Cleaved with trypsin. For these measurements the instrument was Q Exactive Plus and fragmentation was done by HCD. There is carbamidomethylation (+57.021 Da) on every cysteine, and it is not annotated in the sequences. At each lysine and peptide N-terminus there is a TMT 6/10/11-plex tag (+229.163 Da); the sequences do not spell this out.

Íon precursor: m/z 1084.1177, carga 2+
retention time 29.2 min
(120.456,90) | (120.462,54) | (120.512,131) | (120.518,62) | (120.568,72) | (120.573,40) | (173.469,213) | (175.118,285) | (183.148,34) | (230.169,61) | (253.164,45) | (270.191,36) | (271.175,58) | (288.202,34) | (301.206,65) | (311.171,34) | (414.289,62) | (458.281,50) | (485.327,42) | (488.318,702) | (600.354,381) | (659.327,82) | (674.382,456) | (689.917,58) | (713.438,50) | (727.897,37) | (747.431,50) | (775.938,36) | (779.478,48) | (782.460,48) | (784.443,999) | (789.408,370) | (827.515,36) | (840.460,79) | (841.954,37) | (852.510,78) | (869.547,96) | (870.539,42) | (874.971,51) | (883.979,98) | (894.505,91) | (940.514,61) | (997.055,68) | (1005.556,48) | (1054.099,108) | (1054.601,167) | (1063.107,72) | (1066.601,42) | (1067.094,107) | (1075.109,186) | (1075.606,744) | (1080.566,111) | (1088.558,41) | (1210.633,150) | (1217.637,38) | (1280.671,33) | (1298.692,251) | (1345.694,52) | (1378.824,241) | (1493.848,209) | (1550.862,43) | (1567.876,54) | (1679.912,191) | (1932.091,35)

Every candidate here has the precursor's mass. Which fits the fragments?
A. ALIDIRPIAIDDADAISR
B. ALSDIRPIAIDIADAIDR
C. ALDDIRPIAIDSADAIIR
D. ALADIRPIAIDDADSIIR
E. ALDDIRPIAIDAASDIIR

Chosen: D (ALADIRPIAIDDADSIIR). A count of matched b and y ions gives 4 for A, 4 for B, 7 for C, 25 for D and 10 for E.

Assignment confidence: 99%
Fragment ions: 175.118 = y1 | 230.169 = intact tag | 270.191 = y2-H2O | 271.175 = y2-NH3 | 288.202 = y2 | 301.206 = b1 | 414.289 = b2 | 485.327 = b3 | 488.318 = y4 | 600.354 = b4 | 674.382 = y6 | 689.917 = b11(2+) | 713.438 = b5 | 727.897 = y13(2+) | 747.431 = b12(2+) | 784.443 = y14(2+) | 789.408 = y7 | 840.460 = b14(2+) | 841.954 = y15(2+) | 852.510 = b6-NH3 | 874.971 = b15-H2O(2+) | 883.979 = b15(2+) | 940.514 = b16(2+) | 997.055 = b17(2+) | 1075.109 = p-H2O(2+) | 1075.606 = p-NH3(2+) | 1088.558 = y10 | 1280.671 = y12-H2O | 1298.692 = y12 | 1378.824 = b11 | 1493.848 = b12 | 1550.862 = y14-NH3 | 1567.876 = y14 | 1679.912 = b14